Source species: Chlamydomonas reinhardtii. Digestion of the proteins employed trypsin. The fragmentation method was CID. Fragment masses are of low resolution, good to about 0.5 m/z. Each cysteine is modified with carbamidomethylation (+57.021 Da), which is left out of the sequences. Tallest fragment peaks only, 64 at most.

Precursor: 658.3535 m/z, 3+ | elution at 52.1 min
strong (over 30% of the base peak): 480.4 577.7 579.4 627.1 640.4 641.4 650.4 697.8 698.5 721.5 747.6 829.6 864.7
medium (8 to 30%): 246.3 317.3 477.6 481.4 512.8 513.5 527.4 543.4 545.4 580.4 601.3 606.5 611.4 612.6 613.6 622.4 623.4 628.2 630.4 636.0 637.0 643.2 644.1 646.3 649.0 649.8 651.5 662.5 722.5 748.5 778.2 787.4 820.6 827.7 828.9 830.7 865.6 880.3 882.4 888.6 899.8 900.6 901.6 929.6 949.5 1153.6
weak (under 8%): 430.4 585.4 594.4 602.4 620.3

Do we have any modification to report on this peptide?
No modifications to list.

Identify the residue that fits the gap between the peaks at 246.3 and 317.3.
The distance between the peaks is 71.0, which fits the residue mass of alanine (A), 71.0.

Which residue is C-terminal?
Arginine (R).

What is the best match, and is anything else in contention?
LQQIQAAEAAEVAAVYAAR [high]

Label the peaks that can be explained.
y2 (246.3), y3 (317.3), b9^2+ (477.6), y4 (480.4), y4 13C (481.4), b11^2+ (577.7), y5 (579.4), y5 13C (580.4), b5-NH3 (594.4), b5 (611.4), b12^2+ (627.1), y13^2+ (646.3), y6 (650.4), y6 13C (651.5), b13^2+ (662.5), b14^2+ (697.8), y7 (721.5), y7 13C (722.5), b15^2+ (747.6), y8 (820.6), b17^2+ (864.7), y9 (949.5), b11 (1153.6)

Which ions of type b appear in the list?
b5, b9, b11, b12, b13, b14, b15 and b17.

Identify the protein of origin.
CP-type G domain-containing protein (CHLRE_16g680944v5, A0A2K3CU15), residues 268 to 286.